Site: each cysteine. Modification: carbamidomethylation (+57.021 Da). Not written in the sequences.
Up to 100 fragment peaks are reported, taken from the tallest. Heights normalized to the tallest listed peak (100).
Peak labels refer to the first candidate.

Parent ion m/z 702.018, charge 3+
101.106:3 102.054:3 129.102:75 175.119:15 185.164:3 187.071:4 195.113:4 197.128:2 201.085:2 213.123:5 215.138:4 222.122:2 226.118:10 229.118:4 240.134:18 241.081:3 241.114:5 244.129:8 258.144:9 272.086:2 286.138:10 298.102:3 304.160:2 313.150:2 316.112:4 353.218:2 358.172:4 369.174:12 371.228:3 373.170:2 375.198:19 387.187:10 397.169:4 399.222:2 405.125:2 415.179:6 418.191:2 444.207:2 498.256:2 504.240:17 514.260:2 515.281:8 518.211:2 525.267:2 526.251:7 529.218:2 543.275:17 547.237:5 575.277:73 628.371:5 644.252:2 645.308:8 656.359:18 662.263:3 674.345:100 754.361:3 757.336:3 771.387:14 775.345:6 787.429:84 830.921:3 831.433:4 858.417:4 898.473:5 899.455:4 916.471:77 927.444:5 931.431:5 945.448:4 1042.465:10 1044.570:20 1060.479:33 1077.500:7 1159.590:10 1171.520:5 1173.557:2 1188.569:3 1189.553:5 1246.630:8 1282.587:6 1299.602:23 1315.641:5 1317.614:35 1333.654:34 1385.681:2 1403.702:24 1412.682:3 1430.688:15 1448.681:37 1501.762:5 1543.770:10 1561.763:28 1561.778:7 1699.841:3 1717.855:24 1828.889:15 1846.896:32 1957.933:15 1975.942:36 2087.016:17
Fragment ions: 175.12 (y1), 304.16 (y2), 375.20 (y3), 504.24 (y4), 575.28 (y5), 674.35 (y6), 787.43 (y7), 916.47 (y8), 1044.57 (y9), 1159.59 (y10), 1246.63 (y11), 1333.65 (y12), 1448.68 (y13), 1561.76 (y14), 830.92 (y15 2+), 1717.86 (y16), 1846.90 (y17), 1975.94 (y18), 258.14 (b2), 387.19 (b3), 444.21 (b4), 543.28 (b5), 656.36 (b6), 771.39 (b7), 858.42 (b8), 945.45 (b9), 1060.48 (b10), 1188.57 (b11), 1317.61 (b12), 1430.69 (b13), 358.17 (y3-NH3), 1315.64 (y12-H2O), 1699.84 (y16-H2O), 1828.89 (y17-H2O), 1957.93 (y18-H2O), 240.13 (b2-H2O), 369.17 (b3-H2O), 525.27 (b5-H2O), 526.25 (b5-NH3), 754.36 (b7-NH3), 927.44 (b9-H2O), 1042.47 (b10-H2O), 1299.60 (b12-H2O), 1412.68 (b13-H2O), 101.11 (a1), 515.28 (a5), 187.07 (internal-EG), 201.09 (internal-AE), 229.12 (internal-ID), 244.13 (internal-DK), 286.14 (internal-EGV), 298.10 (internal-EEG-H2O), 316.11 (internal-EEG), 353.22 (internal-KEI-H2O), 371.23 (internal-KEI), 373.17 (internal-DKE), 399.22 (internal-EGVI), 405.13 (internal-DSSD), 415.18 (internal-EEGV), 418.19 (internal-SSDK), 102.05 (imm E)
Proposed sequence: KEEGVIDSSDKEIVAEAER
Posterior probability: 0.99
Modifications: none
Molecular formula: C87H146N24O36
Intensity explained: 78%
Bonds covered: 18 of 18
Order taken from the database: none

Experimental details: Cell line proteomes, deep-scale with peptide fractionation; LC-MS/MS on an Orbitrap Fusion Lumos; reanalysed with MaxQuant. For digestion, trypsin was used. Instrument | Orbitrap Fusion Lumos.